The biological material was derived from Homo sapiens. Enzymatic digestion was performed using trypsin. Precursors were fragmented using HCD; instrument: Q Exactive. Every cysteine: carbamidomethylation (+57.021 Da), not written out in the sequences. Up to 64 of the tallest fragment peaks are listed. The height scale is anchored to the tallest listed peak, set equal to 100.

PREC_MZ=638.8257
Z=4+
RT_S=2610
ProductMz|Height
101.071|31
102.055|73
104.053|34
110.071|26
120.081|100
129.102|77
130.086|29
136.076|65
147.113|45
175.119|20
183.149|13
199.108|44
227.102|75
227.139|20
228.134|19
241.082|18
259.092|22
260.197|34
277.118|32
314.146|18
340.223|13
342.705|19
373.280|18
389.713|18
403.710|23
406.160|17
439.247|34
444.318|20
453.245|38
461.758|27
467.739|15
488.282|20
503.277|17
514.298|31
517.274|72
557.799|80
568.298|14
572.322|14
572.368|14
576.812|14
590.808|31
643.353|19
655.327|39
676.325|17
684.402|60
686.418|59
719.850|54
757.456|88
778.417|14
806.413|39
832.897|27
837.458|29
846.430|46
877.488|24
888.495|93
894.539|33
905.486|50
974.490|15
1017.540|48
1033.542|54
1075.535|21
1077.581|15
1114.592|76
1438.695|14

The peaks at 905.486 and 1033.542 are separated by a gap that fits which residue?
The spacing comes out at 128.056. That corresponds to glutamine (Q), residue mass 128.059.

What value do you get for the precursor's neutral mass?
2551.274 Da, calculated as (m/z − 1.00728) × 4.

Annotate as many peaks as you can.
- 101.071: imm. Q
- 102.055: imm. E
- 104.053: imm. M
- 120.081: imm. F
- 129.102: y1-H2O
- 130.086: y1-NH3
- 136.076: imm. Y
- 147.113: y1
- 199.108: EP-CO internal
- 227.102: EP internal
- 228.134: VQ internal
- 241.082: EE-H2O internal
- 259.092: EE internal
- 260.197: y2
- 277.118: FE internal
- 314.146: ANQ internal
- 373.280: y3
- 403.710: b7^2+
- 406.160: FEE internal
- 444.318: y4
- 453.245: b8^2+
- 517.274: b9^2+
- 557.799: y10^2+
- 590.808: b10^2+
- 643.353: b6
- 655.327: b11^2+
- 686.418: y6
- 719.850: b12^2+
- 757.456: y7
- 778.417: a7
- 806.413: b7
- 832.897: b14^2+
- 877.488: a8
- 888.495: y8
- 905.486: b8
- 1017.540: y9
- 1033.542: b9
- 1114.592: y10
- 1438.695: b12

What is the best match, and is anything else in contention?
RKTGEAYVQFEEPEMANQALLK [99%]

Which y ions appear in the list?
y1, y2, y3, y4, y6, y7, y8, y9 and y10.